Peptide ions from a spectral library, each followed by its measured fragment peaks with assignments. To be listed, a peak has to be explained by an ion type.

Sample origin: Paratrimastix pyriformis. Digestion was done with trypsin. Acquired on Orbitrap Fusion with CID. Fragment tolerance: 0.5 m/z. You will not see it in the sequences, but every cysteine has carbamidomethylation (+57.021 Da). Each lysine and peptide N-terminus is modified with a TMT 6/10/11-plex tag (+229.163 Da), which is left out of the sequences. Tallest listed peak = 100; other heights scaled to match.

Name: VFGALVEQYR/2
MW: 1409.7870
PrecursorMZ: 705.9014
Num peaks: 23
301.2 17 a1
321.2 6 y2-NH3
329.3 28 b1
466.2 35 y3
476.2 19 b2
533.3 6 b3
595.2 10 y4
604.3 23 b4
605.5 3 b4 isotope
694.1 16 y5
695.1 5 y5 isotope
697.0 23 parent-H2O(2+)
717.3 27 b5
788.5 3 a6
807.5 9 y6
816.6 35 b6
878.4 9 y7
935.4 28 y8
936.4 4 y8 isotope
945.6 40 b7
1073.7 20 b8
1082.7 100 y9
1236.7 11 b9
Match confidence: very strong

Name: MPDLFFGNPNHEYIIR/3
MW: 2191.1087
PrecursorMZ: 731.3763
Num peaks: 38
361.3 17 b1
415.9 15 y6(2+)
472.8 10 y7(2+)
521.2 51 y8(2+)
564.3 26 y4
565.3 10 y4 isotope
578.3 15 y9(2+)
606.7 14 y10(2+)
624.8 15 b9(2+)
680.8 25 y11(2+)
686.3 52 b4
687.3 16 b4 isotope
693.4 43 y5
694.4 15 y5 isotope
725.7 22 parent-H2O(3+)
810.7 51 y13(2+)
815.2 30 b12(2+)
830.5 47 y6
831.6 27 y6 isotope
833.5 100 b5
834.6 37 b5 isotope
896.8 29 b13(2+)
916.9 28 y15(2+)
944.6 20 y7
945.5 13 y7 isotope
953.4 33 b14(2+)
980.5 21 b6
981.5 14 b6 isotope
1009.9 27 b15(2+)
1023.5 8 y8-H2O
1037.6 28 b7
1038.5 15 b7 isotope
1041.5 70 y8
1042.7 54 y8 isotope
1151.6 46 b8
1155.7 8 y9
1212.8 15 y10
1213.7 14 y10 isotope
Match confidence: very strong

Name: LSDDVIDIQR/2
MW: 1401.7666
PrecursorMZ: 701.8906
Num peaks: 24
286.2 3 y2-NH3
315.3 4 a1
343.3 6 b1
399.3 2 y3-NH3
416.3 67 y3
417.2 4 y3 isotope
430.3 3 b2
514.2 3 y4-NH3
531.2 4 y4
545.2 35 b3
546.1 2 b3 isotope
644.3 3 y5
660.3 52 b4
693.0 17 parent-H2O(2+)
743.3 41 y6
759.4 14 b5
858.5 37 y7
872.6 14 b6
973.6 4 y8
987.6 100 b7
1060.7 20 y9
1100.6 9 b8
1101.4 2 b8 isotope
1228.8 11 b9
Match confidence: very strong

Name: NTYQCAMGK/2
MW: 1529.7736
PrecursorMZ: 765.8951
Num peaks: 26
344.3 18 b1
376.3 12 y1
417.3 7 a2
433.3 34 y2
445.3 19 b2
564.2 36 y3
580.3 6 a3
590.3 3 b3-H2O
608.3 25 b3
635.3 22 y4
708.5 8 a4
736.3 33 b4
757.2 100 parent-H2O(2+)
778.4 4 y5-NH3
795.4 37 y5
868.5 8 a5
896.4 19 b5
906.5 12 y6-NH3
923.5 27 y6
939.5 4 a6
967.4 18 b6
1086.6 32 y7
1098.5 28 b7
1155.6 8 b8
1187.6 25 y8
1188.4 4 y8 isotope
Match confidence: very strong